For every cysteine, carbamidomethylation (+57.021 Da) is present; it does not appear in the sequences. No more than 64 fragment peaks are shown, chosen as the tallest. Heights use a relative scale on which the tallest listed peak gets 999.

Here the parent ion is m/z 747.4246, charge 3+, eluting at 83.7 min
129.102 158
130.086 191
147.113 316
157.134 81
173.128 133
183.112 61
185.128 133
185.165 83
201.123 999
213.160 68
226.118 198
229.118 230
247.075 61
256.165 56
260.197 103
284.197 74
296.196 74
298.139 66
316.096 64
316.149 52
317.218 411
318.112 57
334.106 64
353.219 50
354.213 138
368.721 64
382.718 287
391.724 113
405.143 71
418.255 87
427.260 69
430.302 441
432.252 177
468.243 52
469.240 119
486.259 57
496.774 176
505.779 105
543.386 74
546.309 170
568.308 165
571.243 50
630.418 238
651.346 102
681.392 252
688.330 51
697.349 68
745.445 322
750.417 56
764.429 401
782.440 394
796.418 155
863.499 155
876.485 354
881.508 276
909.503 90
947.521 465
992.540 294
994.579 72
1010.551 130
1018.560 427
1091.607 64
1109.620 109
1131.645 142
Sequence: DIPQKDVLTVLAAMDSILGIK [0.99]
PTMs: none
Calculated mass: 2239.2498 Da
Cleavages seen: 16 of 20
Protein: Cysteine--tRNA ligase (cysS, Q73RJ6)
Protein's organism: Treponema denticola
Residues the ladder does not order: D1-I2, P3-D6
Peak identities: y1 = 147.113; y2 = 260.197; y3 = 317.218; y4 = 430.302; y5 = 543.386; y6 = 630.418; y7 = 745.445; y8 = 876.485; y9 = 947.521; y10 = 1018.560; y11 = 1131.645; b2 = 229.118; b6 = 697.349; b7 = 796.418; b8 = 909.503; b9 = 1010.551; b9^2 = 505.779; b10 = 1109.620; y1-18 = 129.102; y1-17 = 130.086; b9-18 = 992.540; b9-18^2 = 496.774; b10-18 = 1091.607; b10-18^2 = 546.309; a2 = 201.123; a8 = 881.508; internal-LA-28 = 157.134; internal-LA = 185.128; internal-VL-28 = 185.165; internal-VL = 213.160; internal-PQ = 226.118; internal-MD = 247.075; internal-LAA = 256.165; internal-VLA = 284.197; internal-DSI-18 = 298.139; internal-MDS-18 = 316.096; internal-DSI = 316.149; internal-AMD = 318.112; internal-MDS = 334.106; internal-PQK = 354.213; internal-AMDS = 405.143; internal-PQKD = 469.240; internal-PQKDV = 568.308; internal-PQKDVL = 681.392

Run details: Organism of origin: Treponema denticola ATCC 35405. Sample details: strain: ATCC 35405. Digestion enzyme: trypsin. The measurements were made on Q Exactive.